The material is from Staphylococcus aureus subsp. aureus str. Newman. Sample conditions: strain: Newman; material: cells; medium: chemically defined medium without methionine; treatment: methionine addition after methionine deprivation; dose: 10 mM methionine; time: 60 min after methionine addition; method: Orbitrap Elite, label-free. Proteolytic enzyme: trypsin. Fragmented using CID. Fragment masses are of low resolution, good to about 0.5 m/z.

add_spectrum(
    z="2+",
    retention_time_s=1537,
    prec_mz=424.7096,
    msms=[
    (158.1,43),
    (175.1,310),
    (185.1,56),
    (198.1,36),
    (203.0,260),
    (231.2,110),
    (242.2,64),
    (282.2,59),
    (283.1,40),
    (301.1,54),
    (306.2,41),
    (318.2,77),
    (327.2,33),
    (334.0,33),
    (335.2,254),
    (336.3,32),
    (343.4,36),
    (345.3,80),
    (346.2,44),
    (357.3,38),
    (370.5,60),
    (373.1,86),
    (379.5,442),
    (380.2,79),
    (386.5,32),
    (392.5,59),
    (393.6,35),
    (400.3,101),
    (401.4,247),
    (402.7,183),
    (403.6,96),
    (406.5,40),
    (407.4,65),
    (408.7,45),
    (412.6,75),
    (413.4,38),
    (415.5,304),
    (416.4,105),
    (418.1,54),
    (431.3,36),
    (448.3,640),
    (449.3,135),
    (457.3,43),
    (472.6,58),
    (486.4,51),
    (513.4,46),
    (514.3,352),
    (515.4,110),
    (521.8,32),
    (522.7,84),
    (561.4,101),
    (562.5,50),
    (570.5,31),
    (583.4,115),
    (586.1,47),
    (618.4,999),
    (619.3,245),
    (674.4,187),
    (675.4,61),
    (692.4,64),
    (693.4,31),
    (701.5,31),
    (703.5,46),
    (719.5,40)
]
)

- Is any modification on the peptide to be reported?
  Yes, list oxidation on M1, dehydration on T2 and carbamidomethylation on C6.

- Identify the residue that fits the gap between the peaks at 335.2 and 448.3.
  Gap 113.1: leucine or isoleucine (L/I), residue mass 113.1.

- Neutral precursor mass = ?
  Subtract 1.00728 from the m/z and multiply the result by 2: 847.405 Da.

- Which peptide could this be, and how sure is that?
  M(+15.99)T(-18.01)GILC(+57.02)R 90%

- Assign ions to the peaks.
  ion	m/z
y1-NH3	158.1
y1	175.1
a2	203.0
b2	231.2
y2-NH3	318.2
y2	335.2
precursor-H2O 2+	415.5
y3-NH3	431.3
y3	448.3
y3 M+1	449.3
b5	514.3
b5 M+1	515.4
y4	561.4
y4 M+1	562.5
y5	618.4
y5 M+1	619.3
b6	674.4
b6 M+1	675.4

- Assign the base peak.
  Peak at m/z 618.4, assigned y5: the last 5 residues (GILCR), charge 1+.